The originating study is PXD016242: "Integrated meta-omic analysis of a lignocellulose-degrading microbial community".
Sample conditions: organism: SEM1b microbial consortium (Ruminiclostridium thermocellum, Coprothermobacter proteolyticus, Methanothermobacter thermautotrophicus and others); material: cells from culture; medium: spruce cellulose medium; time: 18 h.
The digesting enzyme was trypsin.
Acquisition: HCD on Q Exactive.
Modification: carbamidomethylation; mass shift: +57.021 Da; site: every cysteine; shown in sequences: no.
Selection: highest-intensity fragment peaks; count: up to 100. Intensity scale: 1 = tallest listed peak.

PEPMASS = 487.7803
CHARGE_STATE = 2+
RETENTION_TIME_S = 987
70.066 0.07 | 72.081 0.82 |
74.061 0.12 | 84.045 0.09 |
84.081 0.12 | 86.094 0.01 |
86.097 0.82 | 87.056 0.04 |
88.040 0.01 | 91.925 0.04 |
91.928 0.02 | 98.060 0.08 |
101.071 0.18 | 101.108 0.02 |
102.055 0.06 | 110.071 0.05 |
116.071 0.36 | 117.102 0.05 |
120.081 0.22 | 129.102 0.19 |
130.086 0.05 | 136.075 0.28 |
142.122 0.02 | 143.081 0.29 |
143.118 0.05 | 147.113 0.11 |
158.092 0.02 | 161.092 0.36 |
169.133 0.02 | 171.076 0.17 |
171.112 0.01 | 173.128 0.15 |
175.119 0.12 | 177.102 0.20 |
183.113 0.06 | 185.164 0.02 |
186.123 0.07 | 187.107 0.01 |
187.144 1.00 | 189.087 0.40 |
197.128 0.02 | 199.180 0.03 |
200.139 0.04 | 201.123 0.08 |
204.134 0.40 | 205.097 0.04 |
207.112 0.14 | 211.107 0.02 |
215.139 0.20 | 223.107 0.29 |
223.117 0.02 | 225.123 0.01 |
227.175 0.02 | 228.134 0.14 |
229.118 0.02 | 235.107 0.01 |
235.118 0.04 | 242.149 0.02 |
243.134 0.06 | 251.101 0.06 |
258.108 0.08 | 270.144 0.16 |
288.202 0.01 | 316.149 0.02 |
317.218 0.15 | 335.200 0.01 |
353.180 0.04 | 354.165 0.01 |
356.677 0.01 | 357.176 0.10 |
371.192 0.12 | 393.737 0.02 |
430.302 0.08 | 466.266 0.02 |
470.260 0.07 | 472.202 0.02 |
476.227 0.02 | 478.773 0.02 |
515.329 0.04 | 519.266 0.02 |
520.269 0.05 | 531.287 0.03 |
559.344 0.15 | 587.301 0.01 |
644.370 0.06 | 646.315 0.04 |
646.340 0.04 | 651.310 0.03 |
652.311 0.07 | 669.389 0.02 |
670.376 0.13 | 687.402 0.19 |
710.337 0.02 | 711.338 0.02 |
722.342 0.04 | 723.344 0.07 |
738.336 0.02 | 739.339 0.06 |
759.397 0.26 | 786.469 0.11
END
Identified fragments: 72.081 imm(V), 74.061 imm(T), 84.045 imm(E-H2O), 84.081 imm(K-NH3), 86.097 imm(L/I), 101.071 imm(Q), 101.108 imm(K), 102.055 imm(E), 129.102 y(1)-H2O, 130.086 y(1)-NH3, 147.113 y(1), 161.092 a(2), 171.076 b(2)-H2O, 186.123 y(2)-H2O, 187.107 y(2)-NH3, 189.087 b(2), 204.134 y(2), 270.144 b(3)-H2O, 317.218 y(3), 335.200 y(6)-H2O++, 353.180 QEL-H2O internal, 357.176 VQE internal, 371.192 QEL internal, 393.737 y(7)++, 430.302 y(4), 470.260 VQEL internal, 478.773 precursor-H2O++, 559.344 y(5), 669.389 y(6)-H2O, 670.376 y(6)-NH3, 687.402 y(6), 786.469 y(7)
Best match: STVQELIGK (confidence 99%)
Modified residues: none; Mass error: +1.7 ppm; Cleavages seen: 7 of 8; Neutral mass: 973.546 Da; Order taken from the database: S1-T2